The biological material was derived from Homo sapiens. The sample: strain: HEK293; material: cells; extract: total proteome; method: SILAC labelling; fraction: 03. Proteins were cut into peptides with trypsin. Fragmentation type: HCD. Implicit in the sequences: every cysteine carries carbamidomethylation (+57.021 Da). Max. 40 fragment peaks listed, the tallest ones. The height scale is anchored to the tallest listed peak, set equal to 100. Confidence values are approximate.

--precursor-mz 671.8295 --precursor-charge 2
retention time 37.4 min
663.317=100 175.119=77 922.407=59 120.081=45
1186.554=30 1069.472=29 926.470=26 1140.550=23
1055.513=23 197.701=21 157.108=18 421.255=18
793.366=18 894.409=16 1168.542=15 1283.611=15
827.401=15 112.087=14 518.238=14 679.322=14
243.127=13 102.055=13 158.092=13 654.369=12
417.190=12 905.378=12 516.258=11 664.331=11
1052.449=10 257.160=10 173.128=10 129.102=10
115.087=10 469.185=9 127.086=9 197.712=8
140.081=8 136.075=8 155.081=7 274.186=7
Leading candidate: RMEVYNEFVR
Certainty: 0.99
Intensity explained: 80% | Source protein: Probable ATP-dependent RNA helicase DDX10 (DDX10, Q13206) | Taxon: Homo sapiens
Fragment annotation:
663.317=100[prec-NH3++] 175.119=77[y1] 922.407=59[b7] 120.081=45[F immonium]
1186.554=30[y9] 1069.472=29[b8] 926.470=26[y7] 1140.550=23[a9]
1055.513=23[y8] 197.701=21[none] 157.108=18[y1-H2O] 421.255=18[y3]
793.366=18[b6] 894.409=16[a7] 1168.542=15[b9] 1283.611=15[none]
827.401=15[y6] 112.087=14[R-NH3 immonium] 518.238=14[none] 679.322=14[b5]
243.127=13[none] 102.055=13[E immonium] 158.092=13[y1-NH3] 654.369=12[none]
417.190=12[b3] 905.378=12[b7-NH3] 516.258=11[b4] 664.331=11[none]
1052.449=10[b8-NH3] 257.160=10[y2-NH3] 173.128=10[none] 129.102=10[none]
115.087=10[none] 469.185=9[none] 127.086=9[none] 197.712=8[none]
140.081=8[none] 136.075=8[Y immonium] 155.081=7[none] 274.186=7[y2]